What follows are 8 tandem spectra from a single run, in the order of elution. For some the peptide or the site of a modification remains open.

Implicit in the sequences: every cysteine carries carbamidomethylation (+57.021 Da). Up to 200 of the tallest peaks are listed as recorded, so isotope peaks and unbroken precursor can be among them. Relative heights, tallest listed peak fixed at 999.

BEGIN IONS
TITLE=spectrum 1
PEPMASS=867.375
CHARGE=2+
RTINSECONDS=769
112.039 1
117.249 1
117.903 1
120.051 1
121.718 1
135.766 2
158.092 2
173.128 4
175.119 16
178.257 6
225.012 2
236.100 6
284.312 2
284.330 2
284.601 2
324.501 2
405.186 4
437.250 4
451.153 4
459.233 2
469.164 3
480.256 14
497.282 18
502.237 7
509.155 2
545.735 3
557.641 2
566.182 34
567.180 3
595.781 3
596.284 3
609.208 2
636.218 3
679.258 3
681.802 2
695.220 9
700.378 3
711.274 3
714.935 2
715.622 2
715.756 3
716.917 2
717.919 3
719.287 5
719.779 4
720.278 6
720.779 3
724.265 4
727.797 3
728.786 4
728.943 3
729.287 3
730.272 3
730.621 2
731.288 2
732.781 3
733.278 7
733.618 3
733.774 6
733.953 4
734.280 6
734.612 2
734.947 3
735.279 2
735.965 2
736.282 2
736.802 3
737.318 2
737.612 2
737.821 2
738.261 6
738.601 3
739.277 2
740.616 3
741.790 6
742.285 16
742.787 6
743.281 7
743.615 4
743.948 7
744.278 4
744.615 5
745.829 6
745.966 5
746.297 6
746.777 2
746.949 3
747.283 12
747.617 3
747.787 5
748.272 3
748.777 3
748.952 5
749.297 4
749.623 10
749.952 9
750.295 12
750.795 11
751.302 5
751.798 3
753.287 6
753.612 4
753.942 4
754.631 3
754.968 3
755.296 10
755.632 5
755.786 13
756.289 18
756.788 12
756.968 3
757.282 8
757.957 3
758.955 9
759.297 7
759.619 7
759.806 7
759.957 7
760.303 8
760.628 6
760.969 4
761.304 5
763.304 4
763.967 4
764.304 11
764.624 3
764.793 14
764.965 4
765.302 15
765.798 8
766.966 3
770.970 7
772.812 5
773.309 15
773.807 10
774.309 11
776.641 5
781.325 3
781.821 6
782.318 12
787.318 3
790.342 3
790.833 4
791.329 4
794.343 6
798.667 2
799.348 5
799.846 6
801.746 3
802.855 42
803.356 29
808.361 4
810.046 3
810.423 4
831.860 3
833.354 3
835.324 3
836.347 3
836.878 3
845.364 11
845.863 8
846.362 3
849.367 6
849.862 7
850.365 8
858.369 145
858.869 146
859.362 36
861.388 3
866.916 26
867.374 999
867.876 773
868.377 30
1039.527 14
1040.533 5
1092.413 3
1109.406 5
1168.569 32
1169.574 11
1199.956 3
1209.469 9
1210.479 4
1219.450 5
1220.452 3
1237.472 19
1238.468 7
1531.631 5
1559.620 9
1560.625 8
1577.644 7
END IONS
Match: unknown

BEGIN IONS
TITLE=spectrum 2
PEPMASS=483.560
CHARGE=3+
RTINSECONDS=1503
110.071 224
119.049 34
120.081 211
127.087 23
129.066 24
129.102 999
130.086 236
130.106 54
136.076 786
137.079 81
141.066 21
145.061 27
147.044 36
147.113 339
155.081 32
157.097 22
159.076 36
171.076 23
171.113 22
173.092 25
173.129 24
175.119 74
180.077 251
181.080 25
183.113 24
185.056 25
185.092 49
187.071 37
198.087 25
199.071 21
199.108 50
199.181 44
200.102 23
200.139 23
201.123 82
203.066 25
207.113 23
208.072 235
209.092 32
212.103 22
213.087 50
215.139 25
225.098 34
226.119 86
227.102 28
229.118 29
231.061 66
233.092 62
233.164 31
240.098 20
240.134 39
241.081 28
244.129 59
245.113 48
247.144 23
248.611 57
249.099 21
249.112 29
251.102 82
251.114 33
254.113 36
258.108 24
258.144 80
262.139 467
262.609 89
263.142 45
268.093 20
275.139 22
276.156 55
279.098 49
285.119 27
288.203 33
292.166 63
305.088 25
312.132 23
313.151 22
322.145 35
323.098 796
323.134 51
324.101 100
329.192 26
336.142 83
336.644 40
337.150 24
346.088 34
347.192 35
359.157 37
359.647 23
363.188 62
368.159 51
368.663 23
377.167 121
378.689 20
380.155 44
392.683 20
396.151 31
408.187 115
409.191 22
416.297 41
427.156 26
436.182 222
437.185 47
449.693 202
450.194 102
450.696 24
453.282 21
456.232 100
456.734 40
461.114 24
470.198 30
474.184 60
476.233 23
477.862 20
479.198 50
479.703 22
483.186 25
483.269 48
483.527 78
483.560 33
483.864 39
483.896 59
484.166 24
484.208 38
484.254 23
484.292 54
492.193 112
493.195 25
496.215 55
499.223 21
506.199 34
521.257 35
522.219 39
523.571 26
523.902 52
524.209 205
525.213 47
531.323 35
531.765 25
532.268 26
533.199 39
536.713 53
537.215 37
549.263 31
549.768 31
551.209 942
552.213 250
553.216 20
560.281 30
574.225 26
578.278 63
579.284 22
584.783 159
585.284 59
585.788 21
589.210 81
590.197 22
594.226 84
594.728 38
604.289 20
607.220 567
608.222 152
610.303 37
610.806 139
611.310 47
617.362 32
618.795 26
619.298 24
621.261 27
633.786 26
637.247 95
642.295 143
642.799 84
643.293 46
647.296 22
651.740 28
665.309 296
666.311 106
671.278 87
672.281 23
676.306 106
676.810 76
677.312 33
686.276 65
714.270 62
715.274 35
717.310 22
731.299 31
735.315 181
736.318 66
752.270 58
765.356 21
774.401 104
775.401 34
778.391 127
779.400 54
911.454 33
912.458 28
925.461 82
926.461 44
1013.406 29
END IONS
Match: PDSSHFISGSASEK (0.99)
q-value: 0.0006
Species: Mus musculus
Residues whose order the peaks leave open: S10-A11
Marked peaks:
110.07 Imm-H
120.08 Imm-F
129.10 y1-H2O
130.09 y1-NH3
130.11 y1-H2O isotope
147.11 y1
173.09 y3-H2O(2+)
185.09 a2
213.09 b2
258.14 y2-H2O
262.61 b5(2+)
276.16 y2
312.13 internal SSH
336.14 b6(2+)
336.64 b6(2+) isotope
363.19 y3
392.68 b7(2+)
427.16 internal DSSH
483.56 prec(3+)
496.22 a5
499.22 b10-H2O(2+)
506.20 b5-H2O
521.26 y5
524.21 b5
525.21 b5 isotope
531.77 y10(2+)
532.27 y10(2+) isotope
578.28 y6
579.28 y6 isotope
618.80 y12(2+)
619.30 y12(2+) isotope
647.30 y7-H2O
665.31 y7
666.31 y7 isotope
671.28 b6
672.28 b6 isotope
676.31 y13(2+)
676.81 y13(2+) isotope
677.31 y13(2+) 2nd isotope
778.39 y8
779.40 y8 isotope
925.46 y9
926.46 y9 isotope

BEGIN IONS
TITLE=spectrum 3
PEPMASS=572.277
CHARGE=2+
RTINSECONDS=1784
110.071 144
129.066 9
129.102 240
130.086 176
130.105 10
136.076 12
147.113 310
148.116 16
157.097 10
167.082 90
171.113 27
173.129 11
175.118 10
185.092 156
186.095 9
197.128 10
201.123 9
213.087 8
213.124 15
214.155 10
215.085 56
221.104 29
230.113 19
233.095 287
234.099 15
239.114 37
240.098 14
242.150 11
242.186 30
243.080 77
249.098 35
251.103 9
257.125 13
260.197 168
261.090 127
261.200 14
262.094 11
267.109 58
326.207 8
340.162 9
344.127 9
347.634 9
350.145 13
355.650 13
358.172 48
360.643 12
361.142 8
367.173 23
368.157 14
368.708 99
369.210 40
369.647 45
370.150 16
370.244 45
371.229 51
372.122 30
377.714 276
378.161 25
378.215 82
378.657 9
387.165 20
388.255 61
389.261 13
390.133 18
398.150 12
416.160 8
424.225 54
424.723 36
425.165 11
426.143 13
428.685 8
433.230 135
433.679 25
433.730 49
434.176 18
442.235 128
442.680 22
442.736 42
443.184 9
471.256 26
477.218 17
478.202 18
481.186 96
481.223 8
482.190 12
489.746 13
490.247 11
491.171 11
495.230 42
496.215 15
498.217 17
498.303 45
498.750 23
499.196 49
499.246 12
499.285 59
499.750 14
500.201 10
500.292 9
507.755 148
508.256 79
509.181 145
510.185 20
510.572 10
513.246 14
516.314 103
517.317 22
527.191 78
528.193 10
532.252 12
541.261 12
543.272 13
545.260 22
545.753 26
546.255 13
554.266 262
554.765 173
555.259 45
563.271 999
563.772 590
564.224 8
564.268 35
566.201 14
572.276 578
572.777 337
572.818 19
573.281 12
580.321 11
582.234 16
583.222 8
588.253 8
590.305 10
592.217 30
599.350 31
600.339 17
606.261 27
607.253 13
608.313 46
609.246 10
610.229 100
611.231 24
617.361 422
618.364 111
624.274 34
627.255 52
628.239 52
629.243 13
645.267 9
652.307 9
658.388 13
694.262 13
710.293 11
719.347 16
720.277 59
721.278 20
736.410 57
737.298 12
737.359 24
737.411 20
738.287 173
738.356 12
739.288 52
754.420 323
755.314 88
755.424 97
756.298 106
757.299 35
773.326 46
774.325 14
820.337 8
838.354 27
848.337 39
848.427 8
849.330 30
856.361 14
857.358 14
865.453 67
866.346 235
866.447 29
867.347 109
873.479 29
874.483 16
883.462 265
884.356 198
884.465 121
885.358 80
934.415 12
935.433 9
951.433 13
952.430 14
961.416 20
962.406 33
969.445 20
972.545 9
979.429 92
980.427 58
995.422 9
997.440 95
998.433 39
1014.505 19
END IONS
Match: EMEHTQQLK (0.99)
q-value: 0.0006
Species: Mus musculus
Residues whose order the peaks leave open: none
Marked peaks:
110.07 Imm-H
129.10 y1-H2O
130.09 y1-NH3
130.11 y1-H2O isotope
147.11 y1
148.12 y1 isotope
214.16 internal QL-CO
221.10 internal HT-H2O
230.11 internal TQ
233.10 a2
234.10 a2 isotope
239.11 internal HT
242.15 internal QL
242.19 y2-H2O
243.08 b2-H2O
249.10 internal EH-H2O
257.13 internal QQ
260.20 y2
261.09 b2
261.20 y2 isotope
262.09 b2 isotope
267.11 internal EH
340.16 internal TQQ-H2O
350.15 internal EHT-H2O
358.17 internal TQQ
367.17 internal HTQ
368.16 internal EHT
368.71 y6-H2O(2+)
369.21 y6-H2O(2+) isotope
369.65 b6-H2O(2+)
370.15 b6-H2O(2+) isotope
370.24 y3-H2O
371.23 y3-NH3
372.12 b3-H2O
377.71 y6(2+)
378.22 y6(2+) isotope
378.66 b6(2+)
388.26 y3
389.26 y3 isotope
390.13 b3
398.15 internal MEH
433.23 y7-H2O(2+)
433.68 b7-H2O(2+)
433.73 y7-H2O(2+) isotope
434.18 b7-H2O(2+) isotope
442.24 y7(2+)
442.68 b7(2+)
442.74 y7(2+) isotope
443.18 b7(2+) isotope
471.26 internal TQQL
495.23 internal HTQQ
496.22 internal EHTQ
498.30 y4-H2O
498.75 y8-H2O(2+)
499.20 a4
499.29 y4-NH3
500.29 y4-NH3 isotope
507.76 y8(2+)
508.26 y8(2+) isotope
509.18 b4-H2O
510.19 b4-H2O isotope
516.31 y4
517.32 y4 isotope
527.19 b4
528.19 b4 isotope
563.27 prec-H2O(2+)
563.77 prec-H2O(2+) isotope
572.28 prec(2+)
572.78 prec(2+) isotope
573.28 prec(2+) 2nd isotope
599.35 y5-H2O
600.34 y5-NH3
610.23 b5-H2O
611.23 b5-H2O isotope
617.36 y5
618.36 y5 isotope
628.24 b5
629.24 b5 isotope
736.41 y6-H2O
737.41 y6-H2O isotope
738.29 b6-H2O
739.29 b6-H2O isotope
754.42 y6
755.42 y6 isotope
756.30 b6
757.30 b6 isotope
856.36 a7
857.36 a7 isotope
865.45 y7-H2O
866.35 b7-H2O
867.35 b7-H2O isotope
883.46 y7
884.36 b7
884.47 y7 isotope
885.36 b7 isotope
969.45 a8
979.43 b8-H2O
980.43 b8-H2O isotope
997.44 b8
1014.51 y8

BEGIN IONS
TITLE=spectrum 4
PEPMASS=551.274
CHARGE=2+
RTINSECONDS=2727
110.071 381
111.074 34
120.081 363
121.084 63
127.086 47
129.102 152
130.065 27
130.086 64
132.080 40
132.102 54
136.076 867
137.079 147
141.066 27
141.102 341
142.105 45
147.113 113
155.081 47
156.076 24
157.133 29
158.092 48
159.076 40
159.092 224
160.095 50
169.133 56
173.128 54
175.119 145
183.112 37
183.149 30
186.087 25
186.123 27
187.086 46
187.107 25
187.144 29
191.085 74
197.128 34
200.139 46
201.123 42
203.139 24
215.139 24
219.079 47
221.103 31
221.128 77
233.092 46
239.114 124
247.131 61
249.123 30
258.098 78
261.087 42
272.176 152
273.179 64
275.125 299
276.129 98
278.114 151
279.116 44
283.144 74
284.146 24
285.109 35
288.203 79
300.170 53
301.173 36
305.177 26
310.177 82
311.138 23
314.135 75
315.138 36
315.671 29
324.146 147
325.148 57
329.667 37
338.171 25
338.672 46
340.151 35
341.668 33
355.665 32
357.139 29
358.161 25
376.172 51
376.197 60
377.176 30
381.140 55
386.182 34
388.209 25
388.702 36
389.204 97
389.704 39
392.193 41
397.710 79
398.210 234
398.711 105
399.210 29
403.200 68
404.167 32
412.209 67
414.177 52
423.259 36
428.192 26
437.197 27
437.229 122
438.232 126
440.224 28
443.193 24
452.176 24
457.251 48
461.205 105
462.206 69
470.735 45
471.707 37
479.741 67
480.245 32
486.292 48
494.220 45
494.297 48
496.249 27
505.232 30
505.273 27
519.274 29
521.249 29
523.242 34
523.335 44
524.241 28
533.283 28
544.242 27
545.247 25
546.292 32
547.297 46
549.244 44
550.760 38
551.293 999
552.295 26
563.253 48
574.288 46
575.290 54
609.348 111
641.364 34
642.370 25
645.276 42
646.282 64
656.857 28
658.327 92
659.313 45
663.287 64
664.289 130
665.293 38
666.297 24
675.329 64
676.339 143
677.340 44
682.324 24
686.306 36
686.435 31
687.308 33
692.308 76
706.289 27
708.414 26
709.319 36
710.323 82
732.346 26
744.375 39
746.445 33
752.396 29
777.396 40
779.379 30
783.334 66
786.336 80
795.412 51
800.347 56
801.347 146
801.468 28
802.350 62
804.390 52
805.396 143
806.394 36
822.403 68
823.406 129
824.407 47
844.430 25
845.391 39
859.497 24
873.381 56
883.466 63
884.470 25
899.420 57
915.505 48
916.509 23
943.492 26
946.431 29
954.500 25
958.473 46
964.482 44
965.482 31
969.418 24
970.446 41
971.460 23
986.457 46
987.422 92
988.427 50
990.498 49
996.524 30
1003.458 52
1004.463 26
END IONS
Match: M(+15.99)ANQFALYK (0.45)
Marked peaks:
120.08 Imm-F
121.08 Imm-F isotope
129.10 y1-H2O
130.09 y1-NH3
136.08 Imm-Y
137.08 Imm-Y isotope
147.11 y1
155.08 b2-CH4SO
191.09 a2
219.08 b2
310.18 y2
423.26 y3
494.30 y4
519.27 prec-CH4SO(2+)
641.36 y5
642.37 y5 isotope
752.40 y6-NH3
883.47 y7
884.47 y7 isotope
954.50 y8

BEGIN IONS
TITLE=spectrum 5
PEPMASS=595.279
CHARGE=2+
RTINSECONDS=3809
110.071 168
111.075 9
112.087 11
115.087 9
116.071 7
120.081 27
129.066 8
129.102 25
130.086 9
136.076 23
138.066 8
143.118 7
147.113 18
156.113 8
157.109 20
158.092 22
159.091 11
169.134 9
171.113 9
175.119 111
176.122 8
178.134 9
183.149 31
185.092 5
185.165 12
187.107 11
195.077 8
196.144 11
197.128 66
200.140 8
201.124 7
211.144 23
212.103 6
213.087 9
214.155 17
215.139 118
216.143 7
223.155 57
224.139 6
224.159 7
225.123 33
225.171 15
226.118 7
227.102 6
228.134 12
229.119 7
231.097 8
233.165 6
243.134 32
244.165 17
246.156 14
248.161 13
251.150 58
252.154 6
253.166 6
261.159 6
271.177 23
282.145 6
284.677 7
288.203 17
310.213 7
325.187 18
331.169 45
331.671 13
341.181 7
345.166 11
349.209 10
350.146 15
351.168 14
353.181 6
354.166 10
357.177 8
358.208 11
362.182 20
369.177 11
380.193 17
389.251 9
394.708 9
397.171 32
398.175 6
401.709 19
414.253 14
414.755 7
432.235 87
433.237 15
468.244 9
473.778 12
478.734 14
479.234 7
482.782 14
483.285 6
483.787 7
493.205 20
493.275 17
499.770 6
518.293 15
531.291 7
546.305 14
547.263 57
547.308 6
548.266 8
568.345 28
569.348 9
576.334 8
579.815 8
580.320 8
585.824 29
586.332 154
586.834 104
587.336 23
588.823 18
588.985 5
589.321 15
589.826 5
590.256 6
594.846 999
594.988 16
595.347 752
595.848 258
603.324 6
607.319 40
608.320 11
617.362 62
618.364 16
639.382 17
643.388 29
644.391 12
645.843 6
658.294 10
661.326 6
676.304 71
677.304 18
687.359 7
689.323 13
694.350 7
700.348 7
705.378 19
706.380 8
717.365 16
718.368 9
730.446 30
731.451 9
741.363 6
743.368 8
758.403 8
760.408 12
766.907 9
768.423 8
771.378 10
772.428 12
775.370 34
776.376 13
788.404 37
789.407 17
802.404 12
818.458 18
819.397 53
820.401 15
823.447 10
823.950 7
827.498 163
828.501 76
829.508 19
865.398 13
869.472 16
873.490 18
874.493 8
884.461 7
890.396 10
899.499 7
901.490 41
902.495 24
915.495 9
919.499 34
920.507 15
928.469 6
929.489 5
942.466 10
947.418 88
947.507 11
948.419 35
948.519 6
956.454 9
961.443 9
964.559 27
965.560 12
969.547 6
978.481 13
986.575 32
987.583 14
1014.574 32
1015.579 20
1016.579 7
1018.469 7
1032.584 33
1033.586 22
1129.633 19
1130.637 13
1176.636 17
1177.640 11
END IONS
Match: EIGDVEN(+0.98)WAR (0.99)
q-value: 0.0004
Species: Mus musculus
Residues whose order the peaks leave open: E1-I2
Marked peaks:
112.09 Imm-R-NH3
157.11 y1-H2O
158.09 y1-NH3
159.09 Imm-W
175.12 y1
176.12 y1 isotope
215.14 a2
216.14 a2 isotope
225.12 b2-H2O
243.13 b2
246.16 y2
282.15 b3-H2O
397.17 b4-H2O
398.18 b4-H2O isotope
432.24 y3
433.24 y3 isotope
547.26 y4
548.27 y4 isotope
658.29 y5-H2O
676.30 y5
677.30 y5 isotope
775.37 y6
776.38 y6 isotope
890.40 y7
947.42 y8
948.42 y8 isotope

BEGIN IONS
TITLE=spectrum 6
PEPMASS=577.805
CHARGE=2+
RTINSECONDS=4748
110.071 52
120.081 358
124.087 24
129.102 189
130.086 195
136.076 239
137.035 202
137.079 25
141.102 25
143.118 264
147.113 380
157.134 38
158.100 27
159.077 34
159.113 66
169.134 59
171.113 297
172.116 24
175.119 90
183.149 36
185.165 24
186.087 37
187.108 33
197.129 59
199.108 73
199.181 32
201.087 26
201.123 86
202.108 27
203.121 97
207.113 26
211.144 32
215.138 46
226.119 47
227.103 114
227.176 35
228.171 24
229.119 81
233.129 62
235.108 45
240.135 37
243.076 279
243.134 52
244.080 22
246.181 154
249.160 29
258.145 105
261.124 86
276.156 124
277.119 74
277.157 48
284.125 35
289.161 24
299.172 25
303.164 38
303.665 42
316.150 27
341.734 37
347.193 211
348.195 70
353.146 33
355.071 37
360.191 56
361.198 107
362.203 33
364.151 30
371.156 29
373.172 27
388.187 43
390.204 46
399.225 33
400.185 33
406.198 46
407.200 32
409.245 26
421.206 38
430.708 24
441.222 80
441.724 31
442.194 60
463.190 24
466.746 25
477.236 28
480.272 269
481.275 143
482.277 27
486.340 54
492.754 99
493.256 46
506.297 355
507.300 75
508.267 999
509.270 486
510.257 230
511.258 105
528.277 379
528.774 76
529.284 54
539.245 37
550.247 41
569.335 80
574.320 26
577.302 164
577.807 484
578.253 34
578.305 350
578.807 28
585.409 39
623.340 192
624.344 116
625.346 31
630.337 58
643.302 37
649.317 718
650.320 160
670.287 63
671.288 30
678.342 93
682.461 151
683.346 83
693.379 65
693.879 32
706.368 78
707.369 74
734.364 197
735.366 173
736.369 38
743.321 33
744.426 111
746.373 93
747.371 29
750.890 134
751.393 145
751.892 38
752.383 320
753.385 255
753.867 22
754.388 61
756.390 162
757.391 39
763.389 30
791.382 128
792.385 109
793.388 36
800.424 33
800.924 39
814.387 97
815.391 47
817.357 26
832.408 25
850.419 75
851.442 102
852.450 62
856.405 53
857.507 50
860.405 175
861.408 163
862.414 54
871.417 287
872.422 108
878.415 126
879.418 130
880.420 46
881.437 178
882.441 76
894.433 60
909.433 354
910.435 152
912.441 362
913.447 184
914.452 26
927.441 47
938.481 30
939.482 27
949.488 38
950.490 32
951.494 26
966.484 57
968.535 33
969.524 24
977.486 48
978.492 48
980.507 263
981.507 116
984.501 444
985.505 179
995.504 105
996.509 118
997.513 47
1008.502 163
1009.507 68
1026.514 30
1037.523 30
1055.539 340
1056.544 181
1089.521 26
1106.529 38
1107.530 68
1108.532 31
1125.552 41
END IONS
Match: VALDLDPYVK + a sodium ion in place of a proton (+21.982 Da) (site open) (0.90)
Species: Mus musculus
Marked peaks:
129.10 y1-H2O
130.09 y1-NH3
136.08 Imm-Y
137.08 Imm-Y isotope
143.12 a2
147.11 y1
171.11 b2
172.12 b2 isotope
228.17 y2-H2O
246.18 y2
360.19 internal PYV
399.23 b4
409.25 y3
492.75 y8(2+)
493.26 y8(2+) isotope
506.30 y4
507.30 y4 isotope
528.28 y9(2+)
528.77 y9(2+) isotope
577.81 prec(2+)
578.31 prec(2+) isotope
578.81 prec(2+) 2nd isotope
643.30 y5
649.32 b6
650.32 b6 isotope
746.37 b7
747.37 b7 isotope
756.39 y6
757.39 y6 isotope
871.42 y7
872.42 y7 isotope
881.44 a8
882.44 a8 isotope
909.43 b8
910.44 b8 isotope
966.48 y8-H2O
980.51 a9
981.51 a9 isotope
984.50 y8
985.51 y8 isotope
1008.50 b9
1009.51 b9 isotope
1037.52 y9-H2O
1055.54 y9
1056.54 y9 isotope

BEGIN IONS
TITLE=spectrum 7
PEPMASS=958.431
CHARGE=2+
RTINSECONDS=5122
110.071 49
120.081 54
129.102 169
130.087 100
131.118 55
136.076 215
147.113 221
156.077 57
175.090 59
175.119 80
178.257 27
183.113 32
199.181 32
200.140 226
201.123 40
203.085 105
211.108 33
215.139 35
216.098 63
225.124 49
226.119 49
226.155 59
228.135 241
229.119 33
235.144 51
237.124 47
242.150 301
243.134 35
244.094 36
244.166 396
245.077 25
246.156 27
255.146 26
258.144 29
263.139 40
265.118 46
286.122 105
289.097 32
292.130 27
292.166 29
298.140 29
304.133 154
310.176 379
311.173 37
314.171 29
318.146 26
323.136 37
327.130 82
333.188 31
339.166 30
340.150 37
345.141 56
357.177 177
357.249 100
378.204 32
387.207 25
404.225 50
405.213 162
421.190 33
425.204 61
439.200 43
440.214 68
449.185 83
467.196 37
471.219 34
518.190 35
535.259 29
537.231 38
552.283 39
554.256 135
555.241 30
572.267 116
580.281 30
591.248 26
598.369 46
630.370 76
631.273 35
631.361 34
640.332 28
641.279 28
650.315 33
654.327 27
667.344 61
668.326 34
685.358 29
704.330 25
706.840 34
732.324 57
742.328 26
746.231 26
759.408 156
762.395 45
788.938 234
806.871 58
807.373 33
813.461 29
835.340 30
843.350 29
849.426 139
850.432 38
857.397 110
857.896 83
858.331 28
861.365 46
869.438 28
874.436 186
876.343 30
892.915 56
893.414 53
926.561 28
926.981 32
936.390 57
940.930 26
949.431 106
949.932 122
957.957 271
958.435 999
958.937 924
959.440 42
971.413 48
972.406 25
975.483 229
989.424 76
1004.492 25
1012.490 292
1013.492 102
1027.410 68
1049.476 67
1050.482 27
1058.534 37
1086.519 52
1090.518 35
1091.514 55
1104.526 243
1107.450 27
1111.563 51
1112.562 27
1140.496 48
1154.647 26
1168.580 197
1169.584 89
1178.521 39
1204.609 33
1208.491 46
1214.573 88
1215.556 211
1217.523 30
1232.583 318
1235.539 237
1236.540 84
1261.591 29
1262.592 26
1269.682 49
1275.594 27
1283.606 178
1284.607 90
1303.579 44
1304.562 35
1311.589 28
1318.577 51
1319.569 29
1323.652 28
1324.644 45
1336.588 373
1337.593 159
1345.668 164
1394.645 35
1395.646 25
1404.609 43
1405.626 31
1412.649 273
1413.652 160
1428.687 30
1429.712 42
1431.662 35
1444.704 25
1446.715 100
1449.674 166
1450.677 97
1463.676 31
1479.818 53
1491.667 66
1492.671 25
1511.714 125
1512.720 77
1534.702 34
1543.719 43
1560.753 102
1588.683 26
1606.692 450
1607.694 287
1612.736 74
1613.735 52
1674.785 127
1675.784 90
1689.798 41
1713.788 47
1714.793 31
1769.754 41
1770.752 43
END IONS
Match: MATYLTGELTATSEDYK plus a sodium ion in place of a proton (+21.982 Da), site not determined (0.90)
Species: Mus musculus
Marked peaks:
129.10 y1-H2O
130.09 y1-NH3
136.08 Imm-Y
147.11 y1
175.09 a2
203.09 b2
286.12 b3-H2O
292.17 y2-H2O
304.13 b3
310.18 y2
378.20 internal TYL
425.20 y3
439.20 a4
449.19 b4-H2O
467.20 b4
552.28 a5
580.28 b5
806.87 y14(2+)
807.37 y14(2+) isotope
835.34 y7
857.40 y15(2+)
857.90 y15(2+) isotope
892.92 y16(2+)
893.41 y16(2+) isotope
936.39 y8
949.43 prec-H2O(2+)
949.93 prec-H2O(2+) isotope
958.44 prec(2+)
958.94 prec(2+) isotope
959.44 prec(2+) 2nd isotope
1049.48 y9
1050.48 y9 isotope
1178.52 y10
1217.52 y11-H2O
1235.54 y11
1236.54 y11 isotope
1318.58 y12-H2O
1319.57 y12-H2O isotope
1336.59 y12
1337.59 y12 isotope
1431.66 y13-H2O
1449.67 y13
1450.68 y13 isotope
1463.68 a14
1491.67 b14
1492.67 b14 isotope
1588.68 b15-H2O
1606.69 b15
1607.69 b15 isotope
1612.74 y14
1613.74 y14 isotope
1713.79 y15
1714.79 y15 isotope
1769.75 b16
1770.75 b16 isotope

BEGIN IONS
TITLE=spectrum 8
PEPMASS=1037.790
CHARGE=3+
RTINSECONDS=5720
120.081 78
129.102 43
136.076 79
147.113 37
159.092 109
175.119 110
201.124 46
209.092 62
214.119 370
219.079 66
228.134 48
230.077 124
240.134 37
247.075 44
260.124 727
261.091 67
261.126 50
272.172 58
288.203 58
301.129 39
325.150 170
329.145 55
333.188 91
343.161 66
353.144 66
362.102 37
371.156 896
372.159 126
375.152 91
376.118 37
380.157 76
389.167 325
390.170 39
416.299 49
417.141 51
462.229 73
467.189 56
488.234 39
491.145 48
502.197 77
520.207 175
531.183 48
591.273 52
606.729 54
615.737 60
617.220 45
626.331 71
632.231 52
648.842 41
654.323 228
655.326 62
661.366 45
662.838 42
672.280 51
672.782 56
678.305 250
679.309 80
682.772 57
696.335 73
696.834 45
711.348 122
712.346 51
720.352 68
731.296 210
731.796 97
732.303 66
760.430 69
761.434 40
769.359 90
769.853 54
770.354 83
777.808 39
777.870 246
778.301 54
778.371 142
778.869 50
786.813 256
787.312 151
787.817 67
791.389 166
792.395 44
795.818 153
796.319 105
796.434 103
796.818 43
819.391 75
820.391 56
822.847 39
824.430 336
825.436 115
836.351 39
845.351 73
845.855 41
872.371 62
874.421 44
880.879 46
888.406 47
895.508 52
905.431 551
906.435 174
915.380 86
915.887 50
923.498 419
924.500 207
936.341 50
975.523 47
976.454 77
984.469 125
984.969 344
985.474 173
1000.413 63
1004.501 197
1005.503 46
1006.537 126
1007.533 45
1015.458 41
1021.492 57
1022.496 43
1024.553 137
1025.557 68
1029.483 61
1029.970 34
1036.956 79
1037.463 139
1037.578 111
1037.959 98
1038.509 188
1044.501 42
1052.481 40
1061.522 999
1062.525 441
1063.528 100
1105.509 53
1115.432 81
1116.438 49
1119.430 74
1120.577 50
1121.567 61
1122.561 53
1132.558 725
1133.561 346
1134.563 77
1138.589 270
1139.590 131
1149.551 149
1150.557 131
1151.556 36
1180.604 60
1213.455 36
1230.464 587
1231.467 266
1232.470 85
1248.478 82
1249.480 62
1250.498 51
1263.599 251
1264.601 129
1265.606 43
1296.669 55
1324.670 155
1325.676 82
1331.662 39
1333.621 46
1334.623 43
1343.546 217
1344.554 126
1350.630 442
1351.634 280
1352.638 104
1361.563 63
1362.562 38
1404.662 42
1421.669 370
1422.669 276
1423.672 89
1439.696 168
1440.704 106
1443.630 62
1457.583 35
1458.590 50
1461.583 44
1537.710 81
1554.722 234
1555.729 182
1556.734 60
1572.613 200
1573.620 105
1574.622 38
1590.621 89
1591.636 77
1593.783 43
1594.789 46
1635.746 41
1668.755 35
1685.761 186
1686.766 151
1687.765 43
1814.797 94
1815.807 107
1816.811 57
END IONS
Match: EPGGGSFRDDDDINDVASMAGVNLSEESAR isolated at M+1 (0.99)
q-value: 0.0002
Species: Mus musculus
Residues whose order the peaks leave open: E1-D12, N14-D15, S28-A29
Marked peaks:
120.08 Imm-F
175.12 y1
201.12 internal LS
209.09 b2-H2O
214.12 internal VN
219.08 internal SM
228.13 internal IN
230.08 internal ND
329.15 internal NDV
333.19 y3
343.16 internal DIN
380.16 b5-H2O
462.23 y4
467.19 b6-H2O
591.27 y5
615.74 b12-H2O(2+)
672.28 b13-H2O(2+)
672.78 b13-H2O(2+) isotope
678.31 y6
679.31 y6 isotope
786.81 b15-H2O(2+)
787.31 b15-H2O(2+) isotope
787.82 b15-H2O(2+) 2nd isotope
791.39 y7
792.40 y7 isotope
795.82 b15(2+)
796.32 b15(2+) isotope
796.82 b15(2+) 2nd isotope
836.35 b16-H2O(2+)
845.35 b16(2+)
845.86 b16(2+) isotope
880.88 b17(2+)
888.41 y8-NH3
905.43 y8
906.44 y8 isotope
915.38 b18-H2O(2+)
915.89 b18-H2O(2+) isotope
1000.41 b10-H2O
1004.50 y9
1005.50 y9 isotope
1037.46 prec(3+)
1044.50 y10-NH3
1061.52 y10
1062.53 y10 isotope
1063.53 y10 2nd isotope
1115.43 b11-H2O
1116.44 b11-H2O isotope
1132.56 y11
1133.56 y11 isotope
1134.56 y11 2nd isotope
1230.46 b12-H2O
1231.47 b12-H2O isotope
1232.47 b12-H2O 2nd isotope
1248.48 b12
1249.48 b12 isotope
1263.60 y12
1264.60 y12 isotope
1265.61 y12 2nd isotope
1343.55 b13-H2O
1344.55 b13-H2O isotope
1350.63 y13
1351.63 y13 isotope
1352.64 y13 2nd isotope
1361.56 b13
1362.56 b13 isotope
1421.67 y14
1422.67 y14 isotope
1423.67 y14 2nd isotope
1457.58 b14-H2O
1458.59 b14-H2O isotope
1572.61 b15-H2O
1573.62 b15-H2O isotope
1574.62 b15-H2O 2nd isotope
1590.62 b15
1591.64 b15 isotope

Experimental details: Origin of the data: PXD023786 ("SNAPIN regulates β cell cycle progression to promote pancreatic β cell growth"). This one is from Mus musculus. Experimental condition: strain: Min6; material: pancreatic beta cell line cells; treatment: anti-Flag pull-down; extract: Flag immunoprecipitation eluate. The proteins underwent trypsin digestion. These are HCD spectra acquired on Orbitrap Fusion Lumos.